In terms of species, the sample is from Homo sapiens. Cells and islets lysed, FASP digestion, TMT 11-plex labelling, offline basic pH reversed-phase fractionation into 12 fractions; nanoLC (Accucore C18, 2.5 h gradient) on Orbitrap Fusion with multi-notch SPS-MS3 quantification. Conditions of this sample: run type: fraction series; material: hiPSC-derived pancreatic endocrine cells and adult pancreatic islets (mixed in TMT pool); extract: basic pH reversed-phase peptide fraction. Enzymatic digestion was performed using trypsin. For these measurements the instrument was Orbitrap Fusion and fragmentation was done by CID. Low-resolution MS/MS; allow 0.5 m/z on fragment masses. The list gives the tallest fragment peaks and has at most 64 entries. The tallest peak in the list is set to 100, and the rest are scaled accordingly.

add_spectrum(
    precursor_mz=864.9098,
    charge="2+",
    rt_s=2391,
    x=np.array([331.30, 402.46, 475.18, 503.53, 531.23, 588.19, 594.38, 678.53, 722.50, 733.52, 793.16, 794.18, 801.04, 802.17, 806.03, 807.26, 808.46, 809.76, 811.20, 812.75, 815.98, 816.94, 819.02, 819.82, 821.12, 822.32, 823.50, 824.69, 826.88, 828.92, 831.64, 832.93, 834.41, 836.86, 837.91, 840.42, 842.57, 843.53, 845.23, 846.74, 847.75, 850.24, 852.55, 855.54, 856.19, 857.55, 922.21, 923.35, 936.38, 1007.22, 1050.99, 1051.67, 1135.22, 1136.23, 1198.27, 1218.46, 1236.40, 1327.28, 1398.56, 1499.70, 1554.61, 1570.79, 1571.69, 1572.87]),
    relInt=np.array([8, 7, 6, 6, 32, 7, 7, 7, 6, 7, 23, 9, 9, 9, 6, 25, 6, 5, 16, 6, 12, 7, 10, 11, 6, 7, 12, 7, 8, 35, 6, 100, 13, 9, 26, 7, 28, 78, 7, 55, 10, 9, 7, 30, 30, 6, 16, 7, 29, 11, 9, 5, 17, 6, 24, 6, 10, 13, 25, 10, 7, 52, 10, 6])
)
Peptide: [+229.1629]-TAEFEEAQTSAC[+57.0215]R
Conf.: 0.99
Formula: C68[13C]4H114N19[15N]O27S
Precursor mass error: +3.6 ppm
Explained intensity: 30%
Bond coverage: 9 of 12
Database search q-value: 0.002
Species: Homo sapiens
Precursor neutral mass: 1727.805 Da
Specificity: one end was not made by the enzyme
Fragment ions: 531.23 -> b3, 856.19 -> precursor-H2O++, 936.38 -> b6, 807.26 -> b5, 1398.56 -> y12, 1198.27 -> y10, 793.16 -> y7, 1135.22 -> b8, 922.21 -> y8, 1327.28 -> y11, 1007.22 -> b7, 1236.40 -> b9, 794.18 -> y7 iso1, 1554.61 -> b12, 923.35 -> y8 iso1, 808.46 -> b5 iso1, 1136.23 -> b8 iso1, 475.18 -> y4-H2O, 1218.46 -> b9-H2O